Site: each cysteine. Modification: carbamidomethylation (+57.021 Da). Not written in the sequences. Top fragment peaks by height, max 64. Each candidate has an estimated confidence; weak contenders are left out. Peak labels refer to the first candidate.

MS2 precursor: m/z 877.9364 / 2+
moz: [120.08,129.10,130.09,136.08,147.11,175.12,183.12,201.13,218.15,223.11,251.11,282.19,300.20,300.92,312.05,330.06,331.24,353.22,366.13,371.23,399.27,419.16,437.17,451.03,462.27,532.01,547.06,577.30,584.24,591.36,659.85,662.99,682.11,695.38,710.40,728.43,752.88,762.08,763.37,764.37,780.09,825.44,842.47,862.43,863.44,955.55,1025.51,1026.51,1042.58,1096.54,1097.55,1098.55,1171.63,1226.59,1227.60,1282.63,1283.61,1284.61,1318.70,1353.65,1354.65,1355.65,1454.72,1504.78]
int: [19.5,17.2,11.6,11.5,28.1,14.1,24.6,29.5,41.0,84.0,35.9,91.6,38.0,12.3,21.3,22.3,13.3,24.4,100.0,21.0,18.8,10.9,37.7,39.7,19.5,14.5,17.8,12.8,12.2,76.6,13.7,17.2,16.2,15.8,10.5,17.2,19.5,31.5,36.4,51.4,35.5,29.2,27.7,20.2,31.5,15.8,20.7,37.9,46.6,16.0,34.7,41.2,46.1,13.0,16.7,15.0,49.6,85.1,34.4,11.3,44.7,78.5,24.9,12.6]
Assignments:
| m/z | ion |
|---|---|
| 120.08 | Imm-F |
| 129.10 | y1-18 |
| 130.09 | y1-17 |
| 136.08 | Imm-Y |
| 147.11 | y1 |
| 201.13 | y2-17 |
| 218.15 | y2 |
| 223.11 | a2 |
| 251.11 | b2 |
| 331.24 | y3 |
| 366.13 | b3 |
| 419.16 | b4-18 |
| 437.17 | b4 |
| 584.24 | b5 |
| 591.36 | y5 |
| 659.85 | y11(2+) |
| 728.43 | y6 |
| 752.88 | y13(2+) |
| 825.44 | y7-17 |
| 842.47 | y7 |
| 955.55 | y8 |
| 1042.58 | y9 |
| 1171.63 | y10 |
| 1318.70 | y11 |
Call: SYDAFESINHPYIAK, 0.99
Modified residues: none | Molecular formula: C81H115N19O25 | Share of listed intensity explained: 40% | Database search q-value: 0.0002 | Protein match: asparaginase (ansA, A0A1D2KG74) | Species: Brochothrix thermosphacta | Stretches of unproven order: S1-Y2, P11-Y12
Further peaks fit a co-eluting peptide: VTVVAGEAYVGEDSSIR (2+, m/z 876.46): y1 175.12, b3 300.20, b4 399.27, y4 462.27, y5 577.30, y7 763.37, y8 862.43, y10 1096.54, y13 1353.65

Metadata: Experimental condition: material: bacterial cells; medium: meat simulation medium; time: exponential growth phase. The peptides come from proteins digested with trypsin. Recorded with HCD fragmentation (instrument: Q Exactive HF-X).